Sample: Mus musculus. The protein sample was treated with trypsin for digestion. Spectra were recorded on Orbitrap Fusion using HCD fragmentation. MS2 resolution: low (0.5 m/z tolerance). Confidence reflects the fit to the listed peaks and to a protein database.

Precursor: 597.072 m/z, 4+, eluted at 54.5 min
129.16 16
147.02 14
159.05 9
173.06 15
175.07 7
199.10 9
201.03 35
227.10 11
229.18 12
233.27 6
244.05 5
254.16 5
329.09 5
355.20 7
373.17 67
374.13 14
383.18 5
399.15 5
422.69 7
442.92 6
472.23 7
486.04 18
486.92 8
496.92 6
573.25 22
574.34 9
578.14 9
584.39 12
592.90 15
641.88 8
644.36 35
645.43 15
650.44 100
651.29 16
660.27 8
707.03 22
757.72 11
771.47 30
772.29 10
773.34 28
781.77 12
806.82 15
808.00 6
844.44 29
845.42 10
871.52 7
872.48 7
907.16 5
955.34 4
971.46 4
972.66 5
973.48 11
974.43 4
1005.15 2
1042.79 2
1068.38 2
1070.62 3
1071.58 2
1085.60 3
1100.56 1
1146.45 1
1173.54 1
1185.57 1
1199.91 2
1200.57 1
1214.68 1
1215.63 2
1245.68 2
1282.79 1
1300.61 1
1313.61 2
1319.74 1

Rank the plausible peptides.
DLVRKPYVVNDLEAEASLPEK
Confidence: secure

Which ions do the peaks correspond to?
129.16 y1-H2O+, 147.02 y1+, 201.03 a2+, 229.18 b2+, 373.17 y3+, 374.13 y3+ M+1, 422.69 y8++, 573.25 y5+, 574.34 y5+ M+1, 644.36 y6+, 645.43 y6+ M+1, 650.44 b11++, 707.03 b12++, 757.72 y20+++ or y14++, 771.47 b13++, 773.34 y7+, 806.82 b14++, 844.44 y8+, 845.42 y8+ M+1, 871.52 b15++, 872.48 b7+, 907.16 b16++, 971.46 b8+, 973.48 y9+, 974.43 y9+ M+1, 1070.62 b9+, 1071.58 b9+ M+1

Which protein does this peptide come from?
Nucleolar protein 16 (Nop16, Q9CPT5), residues 86 to 106.

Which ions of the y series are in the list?
y1, y3, y5, y6, y7, y8 and y9.

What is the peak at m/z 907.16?
m/z 907.16 is b16++: the first 16 residues (DLVRKPYVVNDLEAEA), charge 2+.